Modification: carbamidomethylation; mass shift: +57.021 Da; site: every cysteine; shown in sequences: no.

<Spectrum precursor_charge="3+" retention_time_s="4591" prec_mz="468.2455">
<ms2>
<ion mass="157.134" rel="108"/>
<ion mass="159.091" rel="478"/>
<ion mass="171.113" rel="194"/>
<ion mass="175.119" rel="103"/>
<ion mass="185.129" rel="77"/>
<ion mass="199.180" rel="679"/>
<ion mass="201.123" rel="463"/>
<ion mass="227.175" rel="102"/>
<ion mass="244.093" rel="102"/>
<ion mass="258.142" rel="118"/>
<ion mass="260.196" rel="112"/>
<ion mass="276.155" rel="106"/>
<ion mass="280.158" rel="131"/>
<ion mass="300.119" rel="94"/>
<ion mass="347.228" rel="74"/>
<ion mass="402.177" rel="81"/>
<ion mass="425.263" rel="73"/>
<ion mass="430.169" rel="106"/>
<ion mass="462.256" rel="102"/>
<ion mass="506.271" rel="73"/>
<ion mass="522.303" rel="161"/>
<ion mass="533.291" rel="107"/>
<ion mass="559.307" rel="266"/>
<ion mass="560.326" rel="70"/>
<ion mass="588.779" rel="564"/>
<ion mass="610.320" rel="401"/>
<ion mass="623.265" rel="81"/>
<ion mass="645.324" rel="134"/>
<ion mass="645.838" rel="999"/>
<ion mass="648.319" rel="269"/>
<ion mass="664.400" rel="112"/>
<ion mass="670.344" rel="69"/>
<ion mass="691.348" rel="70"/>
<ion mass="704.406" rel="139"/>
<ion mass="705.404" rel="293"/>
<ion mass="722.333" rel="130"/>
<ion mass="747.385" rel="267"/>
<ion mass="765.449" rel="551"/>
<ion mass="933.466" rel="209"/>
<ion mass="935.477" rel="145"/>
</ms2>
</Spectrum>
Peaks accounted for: 159.091 -> immonium W; 199.180 -> a2; 227.175 -> b2; 244.093 -> internal GGE; 258.142 -> y2-H2O; 276.155 -> y2; 430.169 -> internal GGEW; 533.291 -> y4; 588.779 -> y10^2; 645.324 -> y11^2; 648.319 -> y5; 747.385 -> y6; 933.466 -> y7
Sequence: LIGGEWVDKEEK, probability 99%
Mods: none
Molecular formula: C63H99N15O21
Intensity explained: 39%
Backbone bonds with an ion: 7 of 11
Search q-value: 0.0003
Precursor neutral mass: 1401.715 Da

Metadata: The sample under study is from Aquifex aeolicus. Sample conditions: strain: VF5; material: cells; medium: SME mineral medium with thiosulfate under H2/CO2; time: late exponential phase; extract: total protein extract (5% SDS), S-Trap digestion. The peptides result from digestion with trypsin. Setup: Q Exactive, HCD.